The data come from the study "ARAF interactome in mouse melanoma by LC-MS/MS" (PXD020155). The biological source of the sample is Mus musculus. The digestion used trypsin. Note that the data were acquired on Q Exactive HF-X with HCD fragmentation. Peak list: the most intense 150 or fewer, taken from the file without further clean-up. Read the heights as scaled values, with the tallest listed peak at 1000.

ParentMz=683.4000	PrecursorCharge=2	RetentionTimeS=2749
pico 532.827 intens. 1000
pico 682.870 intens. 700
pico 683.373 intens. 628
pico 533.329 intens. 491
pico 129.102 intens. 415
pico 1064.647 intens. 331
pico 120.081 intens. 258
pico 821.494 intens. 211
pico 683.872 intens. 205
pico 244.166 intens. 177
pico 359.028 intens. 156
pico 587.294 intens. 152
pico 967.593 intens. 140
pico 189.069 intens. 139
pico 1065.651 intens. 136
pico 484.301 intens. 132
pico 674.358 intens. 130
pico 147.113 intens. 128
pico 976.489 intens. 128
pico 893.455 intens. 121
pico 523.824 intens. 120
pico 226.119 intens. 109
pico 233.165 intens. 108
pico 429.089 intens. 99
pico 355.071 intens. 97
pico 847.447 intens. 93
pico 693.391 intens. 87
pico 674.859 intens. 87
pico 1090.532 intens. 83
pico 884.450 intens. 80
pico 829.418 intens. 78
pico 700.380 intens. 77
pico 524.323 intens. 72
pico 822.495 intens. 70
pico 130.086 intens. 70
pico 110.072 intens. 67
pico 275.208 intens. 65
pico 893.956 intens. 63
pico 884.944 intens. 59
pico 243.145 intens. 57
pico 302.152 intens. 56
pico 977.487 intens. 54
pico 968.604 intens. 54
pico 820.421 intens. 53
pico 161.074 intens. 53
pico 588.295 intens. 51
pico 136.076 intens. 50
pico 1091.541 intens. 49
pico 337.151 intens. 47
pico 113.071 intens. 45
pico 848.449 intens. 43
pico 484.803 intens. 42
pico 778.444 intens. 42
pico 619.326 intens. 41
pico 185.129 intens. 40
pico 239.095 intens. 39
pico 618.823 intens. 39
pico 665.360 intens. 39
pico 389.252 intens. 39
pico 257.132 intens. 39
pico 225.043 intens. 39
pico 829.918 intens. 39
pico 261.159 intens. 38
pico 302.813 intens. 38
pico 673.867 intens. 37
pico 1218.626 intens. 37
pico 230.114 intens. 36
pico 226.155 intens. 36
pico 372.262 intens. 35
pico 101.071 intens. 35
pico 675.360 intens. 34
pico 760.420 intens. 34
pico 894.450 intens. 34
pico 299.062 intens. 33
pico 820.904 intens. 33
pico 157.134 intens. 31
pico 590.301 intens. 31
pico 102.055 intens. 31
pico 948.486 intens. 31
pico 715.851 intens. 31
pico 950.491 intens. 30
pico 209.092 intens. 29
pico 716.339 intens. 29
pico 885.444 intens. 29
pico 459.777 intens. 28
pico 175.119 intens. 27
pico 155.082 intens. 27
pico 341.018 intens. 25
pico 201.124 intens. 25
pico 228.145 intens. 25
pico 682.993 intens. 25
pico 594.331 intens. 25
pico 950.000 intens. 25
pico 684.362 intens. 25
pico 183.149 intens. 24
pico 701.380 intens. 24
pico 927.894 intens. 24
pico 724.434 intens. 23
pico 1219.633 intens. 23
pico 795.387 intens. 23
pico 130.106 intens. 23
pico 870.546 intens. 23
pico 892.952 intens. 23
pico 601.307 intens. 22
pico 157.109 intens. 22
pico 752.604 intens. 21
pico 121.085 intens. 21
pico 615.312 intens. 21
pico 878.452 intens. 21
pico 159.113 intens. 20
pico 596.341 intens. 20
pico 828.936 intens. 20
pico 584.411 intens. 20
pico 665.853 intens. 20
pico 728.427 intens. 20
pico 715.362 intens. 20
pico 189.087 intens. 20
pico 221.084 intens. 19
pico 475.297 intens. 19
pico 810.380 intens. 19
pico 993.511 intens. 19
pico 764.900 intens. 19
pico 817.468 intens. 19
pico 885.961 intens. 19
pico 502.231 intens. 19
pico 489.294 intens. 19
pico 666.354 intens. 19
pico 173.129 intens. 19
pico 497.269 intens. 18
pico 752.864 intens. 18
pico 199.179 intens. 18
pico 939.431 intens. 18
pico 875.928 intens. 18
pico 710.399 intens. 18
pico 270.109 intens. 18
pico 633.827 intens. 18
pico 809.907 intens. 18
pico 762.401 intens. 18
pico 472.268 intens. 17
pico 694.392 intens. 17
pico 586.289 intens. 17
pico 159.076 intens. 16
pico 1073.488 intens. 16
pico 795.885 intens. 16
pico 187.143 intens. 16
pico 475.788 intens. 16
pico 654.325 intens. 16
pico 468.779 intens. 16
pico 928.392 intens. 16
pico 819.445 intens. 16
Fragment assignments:
| m/z | ion |
|---|---|
| 147.11 | y1 +K |
| 244.17 | y2 +P |
| 372.26 | y3 +K |
| 584.41 | y5 +LV |
| 870.55 | y8 +GTQ |
| 967.59 | y9 +P |
| 484.30 | y9^2+ |
| 1064.65 | y10 +P |
| 532.83 | y10^2+ |
| 189.07 | b2 +GM |
| 302.15 | b3 +I |
| 654.33 | b7 |
| 129.10 | y1-H2O |
| 130.09 | y1-NH3 |
| 226.16 | y2-H2O |
| 475.30 | y9-H2O^2+ |
| 475.79 | y9-NH3^2+ |
| 523.82 | y10-H2O^2+ |
| 878.45 | b9-NH3 |
| 161.07 | a2 |
| 497.27 | int(PGTQL) |
| 596.34 | int(PGTQLV) |
| 101.07 | imm Q |
| 130.11 | y1-H2O 13C |
| 484.80 | y9^2+ 13C |
| 524.32 | y10-H2O^2+ 13C |
| 533.33 | y10^2+ 13C |
| 968.60 | y9 13C |
| 1065.65 | y10 13C |
Sequences that fit:
1. GMIPPGTQLVKPK (99%)
PTMs: none; Formula: C62H108N16O16S; Explained intensity: 37%; Bonds covered: 9 of 12; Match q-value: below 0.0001; From protein: E3 ubiquitin-protein ligase MYCBP2 (Mycbp2, Q7TPH6); Position in protein: 2443-2455; Neutral mass: 1364.785 Da
Likely interfering peptide: RAPFDLFENKK, 2+, precursor 682.87. Ions: b2 228.15, y2 275.21, y3 389.25, b4 472.27, b5 587.29, y5 665.36, b6 700.38, y6 778.44, b7 847.45, b8 976.49, b9 1090.53, b10 1218.63